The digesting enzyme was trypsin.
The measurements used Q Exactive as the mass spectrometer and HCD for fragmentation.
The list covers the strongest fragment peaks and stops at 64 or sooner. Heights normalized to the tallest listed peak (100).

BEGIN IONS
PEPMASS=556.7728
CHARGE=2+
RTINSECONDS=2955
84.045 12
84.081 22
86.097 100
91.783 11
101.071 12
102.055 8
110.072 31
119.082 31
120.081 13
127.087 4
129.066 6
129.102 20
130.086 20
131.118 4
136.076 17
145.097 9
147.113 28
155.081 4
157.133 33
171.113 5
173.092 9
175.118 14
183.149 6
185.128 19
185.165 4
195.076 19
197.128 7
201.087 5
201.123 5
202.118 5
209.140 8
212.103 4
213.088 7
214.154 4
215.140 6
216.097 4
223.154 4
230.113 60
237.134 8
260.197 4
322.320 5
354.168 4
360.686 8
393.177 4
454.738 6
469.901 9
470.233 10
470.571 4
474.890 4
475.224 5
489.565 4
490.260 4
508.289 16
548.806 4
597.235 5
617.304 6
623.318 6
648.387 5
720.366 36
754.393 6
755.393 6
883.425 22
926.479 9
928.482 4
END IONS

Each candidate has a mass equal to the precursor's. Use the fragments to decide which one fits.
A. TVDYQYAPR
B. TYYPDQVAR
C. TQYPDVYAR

C

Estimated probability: 99%
Fragment ions:
mz,ion
84.05,immonium Q-NH3
101.07,immonium Q
136.08,immonium Y
175.12,y1
202.12,a2
212.10,b2-H2O
213.09,b2-NH3
230.11,b2
360.69,y6^2+
393.18,b3
508.29,y4
623.32,y5
720.37,y6
883.43,y7